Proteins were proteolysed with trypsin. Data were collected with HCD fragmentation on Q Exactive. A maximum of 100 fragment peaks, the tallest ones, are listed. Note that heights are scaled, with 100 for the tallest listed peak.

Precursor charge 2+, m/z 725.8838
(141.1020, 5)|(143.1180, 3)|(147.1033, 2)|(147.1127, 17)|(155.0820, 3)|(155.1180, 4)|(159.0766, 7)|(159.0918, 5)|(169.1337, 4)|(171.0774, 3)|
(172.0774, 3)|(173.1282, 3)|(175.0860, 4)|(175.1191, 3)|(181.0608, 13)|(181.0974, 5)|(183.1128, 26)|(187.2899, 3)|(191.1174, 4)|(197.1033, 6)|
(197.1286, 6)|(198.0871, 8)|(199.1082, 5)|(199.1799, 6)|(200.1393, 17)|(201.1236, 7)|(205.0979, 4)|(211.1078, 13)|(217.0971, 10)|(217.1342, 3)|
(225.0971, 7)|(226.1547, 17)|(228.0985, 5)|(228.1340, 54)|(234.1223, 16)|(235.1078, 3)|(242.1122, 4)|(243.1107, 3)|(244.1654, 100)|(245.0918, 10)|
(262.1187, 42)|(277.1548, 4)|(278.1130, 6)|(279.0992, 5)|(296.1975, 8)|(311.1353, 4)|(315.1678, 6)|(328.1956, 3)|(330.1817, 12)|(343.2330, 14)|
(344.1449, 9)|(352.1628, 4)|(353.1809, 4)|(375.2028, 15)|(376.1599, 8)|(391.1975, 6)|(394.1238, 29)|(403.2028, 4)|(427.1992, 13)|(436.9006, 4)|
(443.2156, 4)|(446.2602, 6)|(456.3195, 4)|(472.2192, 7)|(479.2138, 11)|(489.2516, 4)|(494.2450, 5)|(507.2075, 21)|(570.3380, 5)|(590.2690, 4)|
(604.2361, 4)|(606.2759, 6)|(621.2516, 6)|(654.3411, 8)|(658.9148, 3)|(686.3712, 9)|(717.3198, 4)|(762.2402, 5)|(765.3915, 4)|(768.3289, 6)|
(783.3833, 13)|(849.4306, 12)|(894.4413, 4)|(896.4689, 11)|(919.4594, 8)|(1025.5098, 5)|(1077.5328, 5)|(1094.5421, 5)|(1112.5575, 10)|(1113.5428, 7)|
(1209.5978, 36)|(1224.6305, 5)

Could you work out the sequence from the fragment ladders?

Precursor m/z = 725.8838, charge = 2+, neutral mass = 1449.753 Da.

From a start of water plus a proton (19.018), the y ions read from the C-terminal end:
y1 147.1127: +128.0949 = K
y2 244.1654: +97.0527 = P
y3 343.2330: +99.0676 = V
y4 456.3195: +113.0865 = L/I
y6 686.3712: +230.0517 = possibly D + D
y7 849.4306: +163.0594 = Y
Step from the final y ion to the whole peptide (MH+): 601.33 = a gap of unknown composition

Reading the b ions from the N-terminus, with a proton (1.007) as the start:
b2 228.1340: +227.1267 = a gap that fits A + R, or L/I + N, or Q + V (order open)
b3 375.2028: +147.0688 = F
b 765.3915: +390.1887 = a gap of unknown composition

Between the cleavages of b 375.2028 and y 849.4306, by the precursor mass: 227.13 = a gap that fits A + R, or L/I + N, or Q + V (order open)

Partial sequence: {227.1267}F{227.13}Y{230.0517}LVPK. Read L as L or I.

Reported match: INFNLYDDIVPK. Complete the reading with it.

227.1267: IN, 227.127 by calculation
227.13: NL, 227.127 by calculation
230.0517: DD, 230.054 by calculation
Whole peptide: calculated 1449.750 Da, measured 1449.753.

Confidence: 99%
What each peak is: 147.1127 [y1] | 244.1654 [y2] | 343.2330 [y3] | 456.3195 [y4] | 686.3712 [y6] | 849.4306 [y7] | 228.1340 [b2] | 375.2028 [b3] | 765.3915 [b6] | 226.1547 [y2-H2O] | 211.1078 [b2-NH3] | 472.2192 [b4-NH3] | 200.1393 [a2] | 344.1449 [int. DDI] | 376.1599 [int. NFN] | 391.1975 [int. NLY] | 394.1238 [int. YDD] | 443.2156 [int. DDIV] | 507.2075 [int. LYDD]